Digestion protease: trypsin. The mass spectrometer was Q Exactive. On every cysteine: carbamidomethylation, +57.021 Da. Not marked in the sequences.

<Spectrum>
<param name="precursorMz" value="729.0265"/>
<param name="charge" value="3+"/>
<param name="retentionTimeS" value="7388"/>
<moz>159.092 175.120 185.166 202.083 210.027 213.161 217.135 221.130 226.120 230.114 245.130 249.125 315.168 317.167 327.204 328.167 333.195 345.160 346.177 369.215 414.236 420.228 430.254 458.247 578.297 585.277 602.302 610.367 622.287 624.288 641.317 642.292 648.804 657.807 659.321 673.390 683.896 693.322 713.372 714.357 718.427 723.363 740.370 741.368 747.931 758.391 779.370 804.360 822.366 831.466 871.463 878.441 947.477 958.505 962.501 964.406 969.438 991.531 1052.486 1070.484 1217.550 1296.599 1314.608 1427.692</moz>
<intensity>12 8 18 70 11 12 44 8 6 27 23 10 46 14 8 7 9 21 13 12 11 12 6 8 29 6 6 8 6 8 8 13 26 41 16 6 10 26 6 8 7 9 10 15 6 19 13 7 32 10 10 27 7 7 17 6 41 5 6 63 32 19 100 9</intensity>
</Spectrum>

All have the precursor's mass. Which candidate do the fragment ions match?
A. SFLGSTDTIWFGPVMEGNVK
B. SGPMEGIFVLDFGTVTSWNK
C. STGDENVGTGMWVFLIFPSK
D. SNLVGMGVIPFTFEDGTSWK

(D)
Tally of matched b and y ions: 0 for A, 0 for B, 1 for C and 18 for D.

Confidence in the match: 99%
Identified fragments: y2 at 333.195, y3 at 420.228, y5 at 578.297, y6 at 693.322, y7 at 822.366, y8 at 969.438, y9 at 1070.484, y10 at 1217.550, y11 at 1314.608, y11++ at 657.807, y12 at 1427.692, y12++ at 714.357, b2 at 202.083, b3 at 315.168, b4 at 414.236, b6 at 602.302, b7 at 659.321, b8 at 758.391, y7-H2O at 804.360, y11-H2O at 1296.599, y11-H2O++ at 648.804, b6-NH3 at 585.277, b7-H2O at 641.317, b7-NH3 at 642.292, b8-NH3 at 741.368, internal LV-CO at 185.166, internal LV at 213.161, internal PF-CO at 217.135, internal FT-CO at 221.130, internal PF at 245.130, internal FT at 249.125, internal NLV at 327.204, internal PFT-H2O at 328.167, internal VGMG at 345.160, internal PFT at 346.177, internal PFTFE at 622.287, imm W at 159.092